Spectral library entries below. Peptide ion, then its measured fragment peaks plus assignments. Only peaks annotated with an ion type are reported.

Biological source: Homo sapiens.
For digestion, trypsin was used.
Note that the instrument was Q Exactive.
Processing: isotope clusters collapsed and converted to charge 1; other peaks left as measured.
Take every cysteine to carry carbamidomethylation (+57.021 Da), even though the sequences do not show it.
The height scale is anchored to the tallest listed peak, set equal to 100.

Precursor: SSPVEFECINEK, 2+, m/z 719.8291
```
197.129: 63 (int(PV))
201.123: 48 (int(VE-CO))
229.118: 32 (int(VE))
244.091: 5 (int(NE))
254.114: 29 (b(3)-H2O)
276.154: 10 (y(2))
290.081: 10 (int(EC))
326.172: 49 (int(PVE))
373.172: 13 (y(3)-NH3)
390.196: 69 (y(3))
437.150: 24 (int(FEC))
503.277: 28 (y(4))
663.314: 33 (y(5))
792.354: 12 (y(6))
939.426: 55 (y(7))
1050.475: 12 (y(8)-H2O)
1068.465: 100 (y(8))
1167.520: 26 (y(9))
```
Est. probability: 0.99

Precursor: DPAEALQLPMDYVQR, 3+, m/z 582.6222
```
185.092: 5 (a(2))
201.087: 4 (int(AE))
201.105: 10 (int(PM-CO))
213.087: 8 (b(2))
229.099: 3 (int(PM))
242.150: 3 (int(LQ))
266.114: 6 (b(3)-H2O)
272.123: 3 (int(AEA))
279.098: 3 (int(DY))
284.124: 10 (b(3))
286.151: 7 (y(2)-NH3)
298.140: 15 (int(PAE))
303.177: 6 (y(2))
344.127: 17 (int(PMD))
369.177: 11 (int(PAEA))
402.246: 7 (y(3))
413.166: 21 (b(4))
484.204: 51 (b(5))
507.188: 7 (int(PMDY))
565.309: 44 (y(4))
569.293: 5 (a(6))
597.287: 35 (b(6))
680.337: 45 (y(5))
725.344: 11 (b(7))
811.375: 41 (y(6))
838.435: 4 (b(8))
908.429: 100 (y(7))
1021.508: 4 (y(8))
```
Est. probability: 0.99